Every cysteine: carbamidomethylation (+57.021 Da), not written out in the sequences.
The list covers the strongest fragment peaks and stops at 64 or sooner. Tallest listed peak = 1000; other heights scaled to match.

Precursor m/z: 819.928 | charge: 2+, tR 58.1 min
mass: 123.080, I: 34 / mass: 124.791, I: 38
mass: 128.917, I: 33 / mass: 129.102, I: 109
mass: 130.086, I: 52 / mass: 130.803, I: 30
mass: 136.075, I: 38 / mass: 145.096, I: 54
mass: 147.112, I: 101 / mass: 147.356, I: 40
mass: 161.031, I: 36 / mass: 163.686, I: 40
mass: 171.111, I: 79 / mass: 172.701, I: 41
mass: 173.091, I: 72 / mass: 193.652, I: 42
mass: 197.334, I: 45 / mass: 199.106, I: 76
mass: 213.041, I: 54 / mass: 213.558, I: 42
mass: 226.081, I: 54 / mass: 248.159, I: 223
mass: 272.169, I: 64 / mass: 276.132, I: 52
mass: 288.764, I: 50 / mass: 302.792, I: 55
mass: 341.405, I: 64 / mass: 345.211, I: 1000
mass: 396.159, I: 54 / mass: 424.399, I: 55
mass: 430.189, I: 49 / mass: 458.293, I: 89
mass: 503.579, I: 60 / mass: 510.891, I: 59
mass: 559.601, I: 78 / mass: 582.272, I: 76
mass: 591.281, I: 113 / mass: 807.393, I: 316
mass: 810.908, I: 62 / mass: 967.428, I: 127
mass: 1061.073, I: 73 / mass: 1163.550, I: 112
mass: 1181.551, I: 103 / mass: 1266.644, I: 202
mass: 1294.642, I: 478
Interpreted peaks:
147.11,y(1)+
248.16,y(2)+
345.21,y(3)+
458.29,y(4)+
807.39,b(7)+
967.43,b(8)+
1181.55,b(10)+
591.28,b(10)++
1294.64,b(11)+
129.10,y(1)-H2O+
130.09,y(1)-NH3+
1163.55,b(10)-H2O+
582.27,b(10)-H2O++
1266.64,a(11)+
171.11,int(PT-CO)
199.11,int(PT)
Proposed sequence: RFTSLSDCITLPTK
Match probability: 0.90
Chemical formula: C71H119N19O23S
Share of listed intensity explained: 69%
Protein: Endoplasmic reticulum mannosyl-oligosaccharide 1,2-alpha-mannosidase (MNS1, P32906)
Organism: Saccharomyces cerevisiae
Precursor neutral mass: 1637.841 Da
Order not fixed by the main ion series: R1-D7, I9-T10

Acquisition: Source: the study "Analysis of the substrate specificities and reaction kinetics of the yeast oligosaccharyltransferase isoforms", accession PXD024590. The sample derives from Saccharomyces cerevisiae. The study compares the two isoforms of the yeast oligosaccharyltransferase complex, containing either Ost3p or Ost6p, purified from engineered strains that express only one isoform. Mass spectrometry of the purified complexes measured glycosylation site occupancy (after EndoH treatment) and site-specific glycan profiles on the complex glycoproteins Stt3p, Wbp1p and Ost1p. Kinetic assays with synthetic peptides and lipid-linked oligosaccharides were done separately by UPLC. Experimental condition: strain: BY4742 derivative; material: purified oligosaccharyltransferase complex; genotype: OST3 complex only (ost6 deletion, OST3 overexpression, OST4-1D4 tag); extract: tryptic peptides, EndoH deglycosylated. The peptides result from digestion with trypsin. Which instrument and fragmentation? Q Exactive and HCD.